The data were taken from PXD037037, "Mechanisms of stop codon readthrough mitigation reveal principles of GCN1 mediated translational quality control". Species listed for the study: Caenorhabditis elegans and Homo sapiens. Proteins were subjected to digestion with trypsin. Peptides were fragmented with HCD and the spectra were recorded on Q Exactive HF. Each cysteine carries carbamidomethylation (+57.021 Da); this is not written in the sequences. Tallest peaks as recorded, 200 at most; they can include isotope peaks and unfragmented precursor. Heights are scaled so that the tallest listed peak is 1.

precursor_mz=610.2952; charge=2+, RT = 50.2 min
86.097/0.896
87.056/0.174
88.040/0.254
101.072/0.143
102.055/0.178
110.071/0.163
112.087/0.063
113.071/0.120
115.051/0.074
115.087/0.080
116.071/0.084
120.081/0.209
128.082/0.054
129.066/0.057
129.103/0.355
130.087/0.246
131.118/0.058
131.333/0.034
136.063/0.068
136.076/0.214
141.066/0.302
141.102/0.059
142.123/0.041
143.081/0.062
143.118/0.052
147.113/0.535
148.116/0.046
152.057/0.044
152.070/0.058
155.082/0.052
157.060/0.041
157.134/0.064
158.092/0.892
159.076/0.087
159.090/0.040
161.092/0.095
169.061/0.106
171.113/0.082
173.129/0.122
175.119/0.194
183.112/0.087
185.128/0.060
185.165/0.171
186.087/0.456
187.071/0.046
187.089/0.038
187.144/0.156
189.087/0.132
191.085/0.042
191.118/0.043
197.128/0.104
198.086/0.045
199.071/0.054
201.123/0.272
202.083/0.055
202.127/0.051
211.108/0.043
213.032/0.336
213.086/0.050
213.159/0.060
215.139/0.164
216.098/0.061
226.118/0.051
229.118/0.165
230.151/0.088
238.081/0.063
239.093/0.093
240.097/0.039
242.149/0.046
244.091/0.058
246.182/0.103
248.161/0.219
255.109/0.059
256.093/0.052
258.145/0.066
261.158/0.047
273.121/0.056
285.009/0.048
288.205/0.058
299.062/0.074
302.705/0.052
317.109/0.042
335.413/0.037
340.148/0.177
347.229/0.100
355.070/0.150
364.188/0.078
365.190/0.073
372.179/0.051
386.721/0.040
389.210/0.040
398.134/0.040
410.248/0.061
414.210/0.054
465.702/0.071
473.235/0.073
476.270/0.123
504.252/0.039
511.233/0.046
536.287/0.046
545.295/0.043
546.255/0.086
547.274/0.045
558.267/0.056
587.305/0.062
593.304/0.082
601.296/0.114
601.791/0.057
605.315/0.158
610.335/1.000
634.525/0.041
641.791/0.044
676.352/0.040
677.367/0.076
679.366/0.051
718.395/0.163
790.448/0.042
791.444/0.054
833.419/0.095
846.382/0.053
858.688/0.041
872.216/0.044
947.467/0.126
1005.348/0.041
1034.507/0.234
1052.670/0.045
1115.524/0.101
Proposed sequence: NASNDLEEVTK (confident)
Modifications: none | Formula: C49H82N14O22 | Calculated mass: 1218.5728 Da | Precursor error: +2.5 ppm | Cleavages seen: 9 of 10 | Source protein: BRO1 domain-containing protein BROX homolog (B0507.2, Q22885) | Taxon: Caenorhabditis elegans | Measured neutral mass: 1218.576 Da | Order not shown by the fragments: N1-A2
Ions assigned: L/I immonium (86.097), a1 (87.056), D immonium (88.040), E immonium (102.055), y1-H2O (129.103), y1-NH3 (130.087), y1 (147.113), y1 M+1 (148.116), a2 (158.092), b2-NH3 (169.061), b2 (186.087), b2 M+1 (187.089), y2-H2O (230.151), y2 (248.161), b3-H2O (255.109), b3-NH3 (256.093), b3 (273.121), SND internal (317.109), y3 (347.229), LEE internal (372.179), y4 (476.270), y5-H2O (587.305), prec-H2O(2+) (601.296), y5 (605.315), y6 (718.395), y7 (833.419), y8 (947.467), y9 (1034.507)